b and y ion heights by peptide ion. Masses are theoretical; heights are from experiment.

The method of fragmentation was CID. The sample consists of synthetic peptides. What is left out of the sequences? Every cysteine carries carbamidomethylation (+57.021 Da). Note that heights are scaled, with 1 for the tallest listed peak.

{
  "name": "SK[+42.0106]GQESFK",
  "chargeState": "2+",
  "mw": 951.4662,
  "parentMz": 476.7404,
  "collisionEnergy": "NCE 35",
  "MZ": [147.113,258.145,294.181,315.166,381.213,433.224,443.225,510.256,572.267,638.314,659.299,695.336,806.368],
  "y": [0.02,0.41,0.04,0.06,0.12,0.16,0.03,0.08,0.04,0.07,0.01,1.00,0.02],
  "ion": ["y1","b2","y2","b3","y3","y7²⁺","b4","y4","b5","y5","b6","y6","b7"]
}

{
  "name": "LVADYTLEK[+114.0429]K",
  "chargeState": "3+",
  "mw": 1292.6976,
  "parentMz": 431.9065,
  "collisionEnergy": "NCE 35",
  "MZ": [213.160,316.192,366.716,389.251,399.224,448.248,505.761,518.293,541.280,562.287,590.814,631.377,663.335,732.425],
  "y": [0.12,0.07,0.01,0.05,0.01,0.05,0.02,0.14,1.00,0.03,0.15,0.06,0.04,0.01],
  "ion": ["b2","y4²⁺","y5²⁺","y2","b4","y6²⁺","y7²⁺","y3","y8²⁺","b5","y9²⁺","y4","b6","y5"]
}

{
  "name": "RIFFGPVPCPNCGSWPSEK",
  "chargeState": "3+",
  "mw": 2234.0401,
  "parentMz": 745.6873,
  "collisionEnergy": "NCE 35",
  "MZ": [359.705,395.690,409.240,460.240,537.781,564.329,581.253,586.308,621.351,643.329,646.320,661.269,709.795,718.404,723.344,733.352,790.373,795.371,817.472,836.366,888.411,909.901,914.525,936.937,950.404,980.453,1044.975,1074.555,1161.499,1418.583],
  "y": [0.03,0.03,0.02,0.05,0.03,0.01,0.10,0.01,0.07,0.03,0.02,0.01,1.00,0.07,0.09,0.06,0.03,0.03,0.47,0.02,0.10,0.02,0.02,0.01,0.02,0.01,0.03,0.04,0.06,0.05],
  "ion": ["b6²⁺","y7²⁺","b7²⁺","y4","b9²⁺","b4","y10²⁺","b10²⁺","b5","b11²⁺","y5","y11²⁺","y12²⁺","b6","b12²⁺","y6","y7","b14²⁺","b7","y15²⁺","b15²⁺","y16²⁺","b8","b16²⁺","y8","b17²⁺","b18²⁺","b9","y10","y12"]
}

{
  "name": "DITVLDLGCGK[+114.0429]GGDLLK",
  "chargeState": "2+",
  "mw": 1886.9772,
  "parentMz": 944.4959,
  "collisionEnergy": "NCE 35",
  "MZ": [330.166,373.281,429.234,488.308,531.274,542.318,545.329,559.785,602.351,616.327,643.824,657.345,672.335,673.840,700.846,730.382,758.359,770.429,779.917,814.901,827.451,830.440,844.489,871.443,886.982,901.510,987.482,1044.503,1061.541,1118.562,1231.646,1286.641,1343.662,1346.673,1400.684,1459.757,1515.711,1558.826,1628.795,1659.873,1741.879],
  "y": [0.05,0.07,0.14,0.04,0.01,0.10,0.05,0.02,0.31,0.06,0.02,0.14,0.01,0.05,0.02,0.14,0.02,0.13,0.15,0.03,0.06,0.25,0.10,0.04,0.28,0.32,0.06,0.05,0.29,1.00,0.46,0.12,0.03,0.52,0.03,0.31,0.09,0.03,0.03,0.02,0.07],
  "ion": ["b3","y3","b4","y4","y9²⁺","b5","y5","y10²⁺","y6","y11²⁺","b11²⁺","b6","b12²⁺","y12²⁺","b13²⁺","y13²⁺","b14²⁺","b7","y14²⁺","b15²⁺","b8","y15²⁺","y7","b16²⁺","y16²⁺","y8","b9","b10","y9","y10","y11","b11","b12","y12","b13","y13","b14","y14","b15","y15","b16"]
}

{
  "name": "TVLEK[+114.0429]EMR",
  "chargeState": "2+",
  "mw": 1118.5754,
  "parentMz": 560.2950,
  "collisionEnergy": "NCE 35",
  "MZ": [175.119,201.123,306.159,314.207,339.174,403.695,435.202,443.250,460.237,509.771,677.340,685.388,806.383,814.430,919.467,945.471],
  "y": [0.03,0.11,0.14,0.04,0.01,0.02,0.11,0.05,1.00,0.05,0.22,0.04,0.23,0.07,0.50,0.06],
  "ion": ["y1","b2","y2","b3","y4²⁺","y5²⁺","y3","b4","y6²⁺","y7²⁺","y4","b5","y5","b6","y6","b7"]
}

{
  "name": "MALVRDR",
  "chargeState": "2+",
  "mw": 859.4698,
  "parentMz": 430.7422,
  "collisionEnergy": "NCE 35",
  "MZ": [175.119,203.085,273.161,290.146,316.169,329.703,343.686,365.222,415.237,446.247,545.315,571.338,658.399,686.365,729.437],
  "y": [0.62,0.16,0.05,0.08,0.14,0.18,0.01,0.11,0.05,0.02,0.05,0.07,0.05,1.00,0.02],
  "ion": ["y1","b2","y4²⁺","y2","b3","y5²⁺","b6²⁺","y6²⁺","b4","y3","y4","b5","y5","b6","y6"]
}